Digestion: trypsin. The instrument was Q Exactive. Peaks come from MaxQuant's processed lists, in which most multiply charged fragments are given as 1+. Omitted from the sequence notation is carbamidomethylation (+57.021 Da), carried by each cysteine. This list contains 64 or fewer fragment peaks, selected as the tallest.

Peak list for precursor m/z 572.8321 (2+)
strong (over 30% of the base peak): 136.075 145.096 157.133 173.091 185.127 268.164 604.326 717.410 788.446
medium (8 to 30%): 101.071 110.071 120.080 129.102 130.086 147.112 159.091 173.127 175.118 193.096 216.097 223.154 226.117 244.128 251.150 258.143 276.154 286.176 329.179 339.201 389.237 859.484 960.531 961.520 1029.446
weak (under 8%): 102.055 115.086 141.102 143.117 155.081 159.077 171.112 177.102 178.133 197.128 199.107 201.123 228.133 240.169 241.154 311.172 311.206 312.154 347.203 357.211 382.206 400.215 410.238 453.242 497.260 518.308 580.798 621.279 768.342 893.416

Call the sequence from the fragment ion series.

Precursor m/z = 572.8321, charge = 2+, neutral mass = 1143.650 Da.

y ladder, starting at 19.018 for water plus a proton, read from the C-terminus:
y1 147.112: +128.094 = K
y2 276.154: +129.042 = E
y3 389.237: +113.083 = L/I
y5 604.326: +215.089 = a gap that fits N + T, or Q + S (order open)
y6 717.410: +113.084 = L/I
y7 788.446: +71.036 = A
y8 859.484: +71.038 = A
y9 960.531: +101.047 = T
MH+ minus the last y ion: 184.13 = a gap that fits A + L/I (order open)

Beginning at a proton (1.007), read the b ions from the N-terminus:
b2 185.127: +184.120 = a gap that fits A + L/I (order open)
b3 286.176: +101.049 = T
b4 357.211: +71.035 = A

Result: <184.120>TAAL<215.089>LEK, incomplete where a mass is shown. L stands for leucine or isoleucine, which have the same mass.

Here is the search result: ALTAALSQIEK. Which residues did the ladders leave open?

184.120: AL, 184.121 by calculation
215.089: SQ, 215.091 by calculation
Whole peptide: calculated 1143.650 Da, measured 1143.650.

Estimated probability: 0.99
Fragment ions: 157.13 -> a2 | 185.13 -> b2 | 788.45 -> y7 | 604.33 -> y5 | 717.41 -> y6 | 173.09 -> TA internal | 268.16 -> b3-H2O | 145.10 -> TA-CO internal | 147.11 -> y1 | 859.48 -> y8 | 129.10 -> y1-H2O | 960.53 -> y9 | 244.13 -> TAA internal | 286.18 -> b3 | 258.14 -> y2-H2O | 389.24 -> y3 | 130.09 -> y1-NH3 | 339.20 -> b4-H2O | 101.07 -> Imm-Q | 329.18 -> LSQ internal | 216.10 -> SQ internal | 173.13 -> LS-CO internal | 276.15 -> y2 | 226.12 -> TAA-H2O internal | 357.21 -> b4 | 410.24 -> b5-H2O | 155.08 -> TA-H2O internal | 201.12 -> LS internal | 400.22 -> ALSQ internal | 311.17 -> LSQ-H2O internal | 102.06 -> Imm-E